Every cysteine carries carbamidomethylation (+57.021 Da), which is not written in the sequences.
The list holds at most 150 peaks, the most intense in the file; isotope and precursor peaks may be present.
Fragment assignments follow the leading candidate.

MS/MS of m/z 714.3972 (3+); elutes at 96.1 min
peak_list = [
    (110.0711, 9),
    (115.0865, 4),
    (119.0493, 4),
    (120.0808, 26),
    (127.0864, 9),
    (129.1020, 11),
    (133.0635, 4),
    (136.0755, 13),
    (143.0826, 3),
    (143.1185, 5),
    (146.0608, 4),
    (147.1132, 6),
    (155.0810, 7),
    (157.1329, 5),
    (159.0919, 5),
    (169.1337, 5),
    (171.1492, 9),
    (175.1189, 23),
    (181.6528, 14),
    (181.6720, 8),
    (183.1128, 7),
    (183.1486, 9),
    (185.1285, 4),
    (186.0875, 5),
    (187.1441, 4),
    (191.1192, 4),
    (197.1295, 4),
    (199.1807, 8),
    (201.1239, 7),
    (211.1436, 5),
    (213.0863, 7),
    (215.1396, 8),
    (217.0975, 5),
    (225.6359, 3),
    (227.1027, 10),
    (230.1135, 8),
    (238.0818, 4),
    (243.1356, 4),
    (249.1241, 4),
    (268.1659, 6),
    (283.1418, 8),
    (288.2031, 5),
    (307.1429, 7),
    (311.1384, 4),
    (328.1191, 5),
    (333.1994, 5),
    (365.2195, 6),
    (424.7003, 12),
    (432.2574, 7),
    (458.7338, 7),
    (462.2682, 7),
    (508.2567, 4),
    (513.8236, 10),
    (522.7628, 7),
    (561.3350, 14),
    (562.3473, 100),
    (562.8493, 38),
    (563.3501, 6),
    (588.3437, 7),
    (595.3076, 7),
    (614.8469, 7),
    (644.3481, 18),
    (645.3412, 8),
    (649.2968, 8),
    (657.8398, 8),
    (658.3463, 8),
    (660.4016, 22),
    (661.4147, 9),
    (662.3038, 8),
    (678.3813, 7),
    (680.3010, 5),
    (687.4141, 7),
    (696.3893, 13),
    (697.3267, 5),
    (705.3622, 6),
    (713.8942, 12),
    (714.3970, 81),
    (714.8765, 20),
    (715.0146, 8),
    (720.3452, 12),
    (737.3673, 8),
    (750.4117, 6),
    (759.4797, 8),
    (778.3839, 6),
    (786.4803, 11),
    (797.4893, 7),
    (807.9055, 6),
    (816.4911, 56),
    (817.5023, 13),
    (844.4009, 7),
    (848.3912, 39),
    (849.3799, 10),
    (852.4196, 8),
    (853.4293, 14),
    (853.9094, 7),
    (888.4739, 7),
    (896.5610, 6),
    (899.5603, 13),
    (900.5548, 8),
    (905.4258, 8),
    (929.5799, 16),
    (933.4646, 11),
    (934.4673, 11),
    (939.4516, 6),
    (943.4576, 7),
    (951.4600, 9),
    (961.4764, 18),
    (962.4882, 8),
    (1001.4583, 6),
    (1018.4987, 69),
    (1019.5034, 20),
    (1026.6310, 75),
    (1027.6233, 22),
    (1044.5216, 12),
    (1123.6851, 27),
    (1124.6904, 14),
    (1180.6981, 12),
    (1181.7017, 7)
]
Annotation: y1 = 175.1189, y4 = 462.2682, y5 = 561.3350, y6 = 660.4016, y7 = 759.4797, y8 = 816.4911, y9 = 929.5799, y10 = 1026.6310, y10²⁺ = 513.8236, y11 = 1123.6851, y11²⁺ = 562.3473, y12 = 1180.6981, b2 = 185.1285, b6 = 649.2968, b8 = 848.3912, b8²⁺ = 424.7003, b9 = 961.4764, b10 = 1018.4987, b9-H2O = 943.4576, b10-NH3 = 1001.4583, a2 = 157.1329, prec³⁺ = 714.3970, int. GP-CO = 127.0864, int. GP = 155.0810, int. VT-H2O = 183.1128, int. PL-CO = 183.1486, int. VT = 201.1239, int. PL = 211.1436, int. PD = 213.0863, int. LGP = 268.1659, int. LGPP = 365.2195, imm(H) = 110.0711, y11²⁺+i = 562.8493, y11²⁺+2i = 563.3501, b9+i = 962.4882, b10+i = 1019.5034, y11+i = 1124.6904, y12+i = 1181.7017
Assignment: LAHPDDAQLGPPLGVVVTSVR (confidence 99%)
Modifications: none; Elemental formula: C95H157N27O29; Theoretical neutral mass: 2140.1641 Da; Precursor mass error: +2.7 ppm; Bond coverage: 13 of 20; From protein: Transcription-repair-coupling factor (mfd, P9WMQ5); Protein positions: 118-138; Species: Mycobacterium tuberculosis; Observed mass: 2140.170 Da

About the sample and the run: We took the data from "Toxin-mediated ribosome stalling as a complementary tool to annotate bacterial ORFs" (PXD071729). The sample was obtained from Mycobacterium tuberculosis H37Rv. Digestion was done with trypsin. For these measurements the instrument was Orbitrap Eclipse.